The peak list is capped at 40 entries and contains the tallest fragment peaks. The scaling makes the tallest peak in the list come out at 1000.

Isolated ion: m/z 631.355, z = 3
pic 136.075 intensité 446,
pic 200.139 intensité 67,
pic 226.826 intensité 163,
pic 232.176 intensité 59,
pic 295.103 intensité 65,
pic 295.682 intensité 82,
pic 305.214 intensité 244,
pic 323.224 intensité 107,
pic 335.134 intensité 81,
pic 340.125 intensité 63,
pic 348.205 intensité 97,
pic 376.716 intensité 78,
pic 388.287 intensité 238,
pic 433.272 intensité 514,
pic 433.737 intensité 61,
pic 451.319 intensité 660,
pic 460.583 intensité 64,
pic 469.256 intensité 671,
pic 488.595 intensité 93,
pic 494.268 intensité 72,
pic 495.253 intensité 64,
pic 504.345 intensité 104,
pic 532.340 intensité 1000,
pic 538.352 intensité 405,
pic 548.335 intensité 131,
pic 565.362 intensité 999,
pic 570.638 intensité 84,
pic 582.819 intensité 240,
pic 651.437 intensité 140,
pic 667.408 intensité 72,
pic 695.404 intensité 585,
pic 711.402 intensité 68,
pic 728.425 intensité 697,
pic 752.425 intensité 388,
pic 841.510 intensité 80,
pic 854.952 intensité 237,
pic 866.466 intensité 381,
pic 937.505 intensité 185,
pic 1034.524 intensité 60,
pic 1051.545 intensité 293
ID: [TMTpro]-QVYGNANLYNK[TMTpro] (very strong)
Mods: a TMTpro tag on the N-terminus and a TMTpro tag on K11 | Cleavages seen: 10 of 10 | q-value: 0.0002 | Precursor neutral mass: 1891.043 Da | Order not shown by the fragments: none
Marked peaks: {"Imm-Y": 136.08, "tag ion": 305.21, "int. YGN": 335.13, "b1+": 433.27, "y1+": 451.32, "a2+": 504.35, "b2+": 532.34, "y2-NH3+": 548.34, "y2+": 565.36, "a3+": 667.41, "b3+": 695.40, "y3-NH3+": 711.40, "y3+": 728.43, "b4+": 752.43, "y4+": 841.51, "b5+": 866.47, "b6+": 937.51, "b7-NH3+": 1034.52, "b7+": 1051.55}

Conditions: The protease here was trypsin. Mass spectrometer used: Orbitrap Fusion Lumos.